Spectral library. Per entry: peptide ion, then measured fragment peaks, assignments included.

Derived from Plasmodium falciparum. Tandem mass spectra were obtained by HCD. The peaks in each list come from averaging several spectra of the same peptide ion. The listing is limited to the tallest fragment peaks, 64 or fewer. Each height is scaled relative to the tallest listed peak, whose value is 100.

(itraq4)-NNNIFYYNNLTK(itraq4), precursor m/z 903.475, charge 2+
101.0713 <11>; 102.0553 <20>; 110.0717 <35>;
129.1027 <17>; 133.0610 <11>; 136.0762 <66> [imm. Y];
141.1025 <10>; 145.1088 <35> [cleaved tag]; 147.1131 <10>;
167.0818 <9>; 169.0977 <13>; 169.1339 <9>;
173.5123 <8>; 175.1193 <14>; 183.1131 <8>;
184.0724 <17>; 185.0564 <12>; 185.0927 <11>;
197.1292 <11>; 199.1083 <11>; 200.1403 <12> [internal NI-CO];
201.1240 <9>; 202.0830 <17>; 212.0674 <24>;
213.0881 <14>; 216.0990 <12>; 226.0836 <13>;
226.1190 <8>; 227.1040 <12>; 228.1351 <15> [internal NI];
228.1832 <16>; 229.0941 <34> [internal NN]; 230.0781 <21>;
238.1193 <13>; 241.0830 <12>; 244.0934 <10>;
256.1301 <13>; 259.1530 <22> [b1]; 278.1143 <9> [internal YN];
291.2160 <100> [y1]; 348.2383 <10>; 373.1969 <16> [b2];
381.1780 <15>; 392.2642 <44> [y2]; 404.3000 <15>;
405.2586 <12>; 445.2900 <41>; 459.2426 <14> [a3];
473.2481 <10>; 487.2391 <63> [b3]; 488.2245 <10>;
505.3483 <17> [y3]; 572.3288 <23> [a4]; 589.3451 <17>;
600.3249 <45> [b4]; 619.3928 <14> [y4]; 733.4358 <19> [y5];
747.3924 <24> [b5]; 791.3387 <11>; 896.5012 <14> [y6];
945.4804 <24>; 1054.4753 <10>; 1059.5670 <15> [y7];
1206.6346 <18> [y8]
Certainty: near certain, 99%

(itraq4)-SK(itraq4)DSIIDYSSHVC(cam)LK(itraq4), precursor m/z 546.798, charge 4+
136.0757 <29> [imm. Y]; 145.1083 <21> [cleaved tag]; 163.1193 <9>;
175.1189 <11>; 246.1923 <8>; 251.1501 <10>;
274.1926 <10>; 291.2150 <100> [y1]; 294.1563 <11>;
310.1861 <45> [b3 2+]; 338.1826 <12>; 344.6955 <8> [b4-H2O 2+];
353.7021 <9> [b4 2+]; 388.2668 <12>; 390.2832 <8>;
396.2458 <15>; 402.2483 <13>; 404.2984 <33> [y2];
405.1890 <13>; 405.2591 <9>; 410.2447 <10> [b5 2+];
420.2586 <11>; 454.2788 <12>; 463.2284 <8>;
487.2663 <9>; 498.5987 <8>; 504.8192 <52>;
517.8083 <45>; 524.2993 <64> [b7 2+]; 525.3364 <51>;
526.3414 <55>; 528.2496 <9>; 531.2888 <12>;
533.3427 <33>; 535.3382 <15>; 538.3280 <17>;
541.3093 <8>; 560.3530 <9>; 564.3292 <64> [y3];
569.2948 <10> [y8 2+]; 590.3243 <8>; 616.8165 <29>;
626.8068 <10> [y9 2+]; 630.3569 <20>; 630.4281 <9>;
640.3431 <14> [b9-H2O 2+]; 646.4277 <45>; 647.3715 <11>;
651.8434 <20>; 656.4091 <11>; 663.3976 <30> [y4];
673.3594 <12>; 673.4355 <9>; 674.8567 <12>;
688.3823 <10> [b4-H2O]; 731.4044 <17>; 754.3456 <25>;
758.4895 <10>; 770.4399 <13>; 801.4976 <14>;
835.4497 <12>; 878.4703 <14>; 914.5820 <13>;
950.4743 <12>
Certainty: near certain, 99%

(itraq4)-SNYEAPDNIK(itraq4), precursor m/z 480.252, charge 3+
102.0555 <19> [imm. E]; 110.0718 <13>; 129.1029 <6>;
130.0505 <6>; 133.0614 <4>; 136.0627 <6>;
136.0763 <26> [imm. Y]; 141.1029 <4>; 145.1087 <14> [cleaved tag];
145.1138 <7>; 147.1137 <3>; 156.0774 <4>;
175.1198 <3>; 183.1138 <3>; 184.0729 <3>;
185.0931 <11> [internal PD-CO]; 200.1405 <5>; 201.1249 <3>;
212.0678 <4>; 212.1040 <3>; 213.0882 <23> [internal PD];
228.1834 <8>; 229.0941 <3>; 230.0786 <5> [internal DN];
232.1418 <7> [b1]; 232.6181 <4>; 246.1942 <5>;
280.1816 <3>; 289.2134 <4>; 291.2165 <100> [y1];
301.2014 <9>; 327.1317 <15> [internal PDN]; 346.1861 <27> [b2];
348.1980 <3>; 351.7162 <16>; 357.2029 <6> [y5-NH3 2+];
365.7165 <13> [y5 2+]; 388.2344 <6>; 392.2643 <3>;
394.2600 <5>; 404.3010 <24> [y2]; 405.2607 <13>;
408.2582 <14>; 412.2214 <3>; 414.2861 <4>;
421.2606 <4>; 464.7991 <3>; 501.3186 <8> [y3-NH3];
502.2778 <3>; 509.2506 <42> [b3]; 518.3449 <30> [y3];
519.3035 <3>; 529.3232 <3>; 549.3407 <4>;
610.2988 <11> [a4]; 615.3616 <3> [y4-H2O]; 616.3468 <10> [y4-NH3];
633.3730 <28> [y4]; 637.2952 <3>; 638.2940 <59> [b4];
644.3409 <4>; 709.3320 <23> [b5]; 713.4012 <5> [y5-NH3];
730.4265 <14> [y5]
Certainty: near certain, 99%

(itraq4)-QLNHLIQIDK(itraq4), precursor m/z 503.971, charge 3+
110.0713 <15> [imm. H]; 145.1086 <16> [cleaved tag]; 189.0770 <3>;
196.1444 <5>; 246.1928 <7>; 273.1678 <12> [b1];
274.1877 <4> [y1-NH3]; 289.2113 <4>; 291.2147 <100> [y1];
296.6692 <8>; 305.1826 <6>; 319.1804 <13> [b4 2+];
340.2044 <3>; 375.7222 <8> [b5 2+]; 390.2838 <3>;
402.2468 <7>; 404.2365 <3>; 404.2988 <4>;
406.2416 <33> [y2]; 417.2448 <4>; 423.2493 <4>;
423.7498 <42> [b6-NH3 2+]; 431.2021 <3>; 432.2636 <5> [b6 2+];
455.2727 <4>; 472.2947 <9> [a3]; 477.2947 <13>;
481.2925 <10>; 483.2661 <5> [b3-NH3]; 494.2831 <6>;
496.2940 <6> [b7 2+]; 497.6197 <4>; 497.9537 <5>;
498.2857 <7>; 500.2948 <77> [b3]; 516.7899 <4>;
517.3282 <3>; 519.3256 <46> [y3]; 534.3019 <10>;
582.8234 <7>; 592.3292 <6>; 593.3698 <5>;
609.3590 <33> [a4]; 611.4100 <4>; 620.3262 <15> [b4-NH3];
629.3716 <20> [y4-H2O]; 630.3577 <51> [y4-NH3]; 635.3506 <4>;
636.3525 <4>; 637.3537 <94> [b4]; 647.3848 <35> [y4];
663.3735 <21>; 673.8761 <4>; 674.3746 <4>;
682.3788 <4>; 682.8815 <30>; 699.4127 <3>;
702.3901 <9>; 722.4459 <3> [a5]; 725.4314 <4>;
750.4371 <8> [b5]; 760.4686 <30> [y5]; 778.4042 <3>;
862.4792 <5>
Certainty: near certain, 99%

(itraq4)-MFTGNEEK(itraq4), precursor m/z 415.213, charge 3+
102.0556 <21> [imm. E]; 110.0720 <10>; 127.0510 <5>;
129.1031 <3>; 130.0508 <3>; 130.0871 <2>;
136.0403 <4>; 136.0766 <7>; 145.1102 <55> [cleaved tag];
147.1138 <3>; 156.1145 <6>; 158.0934 <2>;
169.0985 <2>; 172.0730 <4> [internal GN]; 175.1203 <8>;
185.0572 <2>; 195.0780 <3>; 199.0730 <2>;
201.6287 <5> [y2-H2O 2+]; 213.0889 <2>; 215.1409 <4>;
226.0842 <6>; 228.1839 <4>; 230.2000 <2>;
239.6362 <4>; 241.0841 <3>; 246.1953 <8>;
247.0735 <2>; 248.1567 <13> [a1]; 253.6335 <10>;
256.0951 <6>; 257.1451 <3>; 259.1546 <5>;
268.1470 <4>; 274.1903 <2> [y1-NH3]; 276.1520 <33> [b1];
283.1063 <2>; 284.6488 <2>; 288.2057 <2>;
289.2144 <3>; 291.2172 <100> [y1]; 301.2019 <2>;
310.1061 <2>; 367.1283 <3>; 372.2397 <2>;
390.2872 <3>; 395.2273 <3> [a2]; 402.2505 <26> [y2-H2O];
404.3027 <3>; 420.2613 <16> [y2]; 423.2226 <9> [b2];
456.2972 <4>; 480.2448 <3>; 496.2761 <2> [a3];
506.2603 <15> [b3-H2O]; 513.2838 <5>; 524.2712 <4> [b3];
531.2949 <6> [y3-H2O]; 537.2661 <2>; 549.3055 <4> [y3];
563.2823 <3> [b4-H2O]; 581.2930 <6> [b4]; 683.4269 <3>;
695.3373 <4> [b5]
Certainty: near certain, 99%